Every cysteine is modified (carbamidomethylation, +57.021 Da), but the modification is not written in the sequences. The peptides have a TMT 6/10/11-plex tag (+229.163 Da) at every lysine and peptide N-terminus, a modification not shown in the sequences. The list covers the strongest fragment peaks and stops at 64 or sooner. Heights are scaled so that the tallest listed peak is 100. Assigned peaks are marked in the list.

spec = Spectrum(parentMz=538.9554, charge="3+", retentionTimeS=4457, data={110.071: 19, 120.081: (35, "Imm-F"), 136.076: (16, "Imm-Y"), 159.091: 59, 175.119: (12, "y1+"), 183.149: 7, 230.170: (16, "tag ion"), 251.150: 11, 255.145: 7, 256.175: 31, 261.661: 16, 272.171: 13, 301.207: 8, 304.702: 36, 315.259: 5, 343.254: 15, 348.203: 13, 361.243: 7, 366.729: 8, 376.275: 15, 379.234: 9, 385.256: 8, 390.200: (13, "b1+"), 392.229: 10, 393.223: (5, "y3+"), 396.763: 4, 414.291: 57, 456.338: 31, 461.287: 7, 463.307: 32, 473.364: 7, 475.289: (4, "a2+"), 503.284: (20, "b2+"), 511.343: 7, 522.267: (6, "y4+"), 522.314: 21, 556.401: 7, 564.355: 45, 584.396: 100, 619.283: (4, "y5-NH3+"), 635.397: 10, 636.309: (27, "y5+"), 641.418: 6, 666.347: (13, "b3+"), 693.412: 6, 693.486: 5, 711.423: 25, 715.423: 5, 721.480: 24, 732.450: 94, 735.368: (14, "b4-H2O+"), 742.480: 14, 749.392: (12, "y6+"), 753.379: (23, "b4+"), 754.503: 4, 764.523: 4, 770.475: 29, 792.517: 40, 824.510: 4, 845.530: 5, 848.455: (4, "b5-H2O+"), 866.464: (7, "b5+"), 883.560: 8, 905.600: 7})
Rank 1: CLYSLINEAFR, probability 0.99
Chemical formula: C70[13C]4H116N17[15N]O20S; Calculated monoisotopic mass: 1613.8439 Da; Mass error: +0.3 ppm; Intensity explained: 20%; Bond coverage: 9 of 10; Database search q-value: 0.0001; Source protein: Peroxisomal bifunctional enzyme (Ehhadh, Q9DBM2); Protein positions: 618-628; Neutral mass: 1613.844 Da; Order taken from the database: A9-F10

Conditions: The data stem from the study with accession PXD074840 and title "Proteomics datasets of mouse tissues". Source organism: Mus musculus. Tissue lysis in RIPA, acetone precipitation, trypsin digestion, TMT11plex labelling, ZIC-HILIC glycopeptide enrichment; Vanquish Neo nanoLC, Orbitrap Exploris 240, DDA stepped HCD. Conditions of this sample: strain: C57BL/6N; sex: male and female mixed in TMT set. Digestion protease: trypsin. Note that the data were acquired on Orbitrap Exploris 240 with HCD fragmentation.